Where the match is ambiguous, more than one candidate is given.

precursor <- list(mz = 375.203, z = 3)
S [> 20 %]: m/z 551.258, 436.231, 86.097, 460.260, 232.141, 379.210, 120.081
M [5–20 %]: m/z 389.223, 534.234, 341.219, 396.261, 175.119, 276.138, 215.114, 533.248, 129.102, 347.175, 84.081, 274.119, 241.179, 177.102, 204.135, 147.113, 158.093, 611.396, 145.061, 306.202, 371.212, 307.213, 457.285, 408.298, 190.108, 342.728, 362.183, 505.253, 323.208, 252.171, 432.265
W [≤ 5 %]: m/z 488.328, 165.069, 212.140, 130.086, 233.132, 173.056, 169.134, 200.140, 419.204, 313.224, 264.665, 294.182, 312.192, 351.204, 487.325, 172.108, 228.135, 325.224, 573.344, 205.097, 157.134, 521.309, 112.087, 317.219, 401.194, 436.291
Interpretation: M(+15.99)KLAIN(+0.98)GFGR
How sure: 0.99
Other possibilities: none
Molecular formula: C49H82N14O14S
Monoisotopic mass: 1122.5856 Da
Intensity explained: 73%
Observed mass: 1122.587 Da
Residues whose order the peaks leave open: M1-K2
Labelled peaks: 175.119 [y1 +R], 232.141 [y2 +G], 379.210 [y3 +F], 190.108 [y3^2], 436.231 [y4 +G], 551.258 [y5 +N(+0.98)], 276.138 [b2 +M(+15.99)K], 389.223 [b3 +L], 460.260 [b4 +A], 573.344 [b5 +I], 158.093 [y1-NH3], 215.114 [y2-NH3], 362.183 [y3-NH3], 419.204 [y4-NH3], 534.234 [y5-NH3], 212.140 [b2-CH4SO], 325.224 [b3-CH4SO], 371.212 [b3-H2O], 396.261 [b4-CH4SO], 432.265 [a4], 145.061 [int(N(+0.98)G-CO)], 173.056 [int(N(+0.98)G)], 177.102 [int(GF-CO)], 205.097 [int(GF)], 313.224 [int(KLA)], 84.081 [K-NH3 immonium], 86.097 [L/I immonium], 112.087 [R-NH3 immonium], 120.081 [F immonium]

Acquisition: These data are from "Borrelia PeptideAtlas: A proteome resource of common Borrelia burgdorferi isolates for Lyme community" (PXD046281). This one is from Borreliella burgdorferi. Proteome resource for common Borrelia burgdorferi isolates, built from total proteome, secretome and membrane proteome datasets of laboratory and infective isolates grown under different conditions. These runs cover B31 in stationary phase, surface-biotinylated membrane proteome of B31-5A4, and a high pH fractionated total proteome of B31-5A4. Cultured spirochetes; membrane proteins enriched by surface biotinylation, total proteome fractionated by high pH reversed-phase chromatography; tryptic digests analysed by LC-MS/MS (Q Exactive and other instruments). Sample details: run type: fraction series; strain: B31-5A4; extract: total proteome, high pH reversed-phase fractionation; fraction: fraction 5.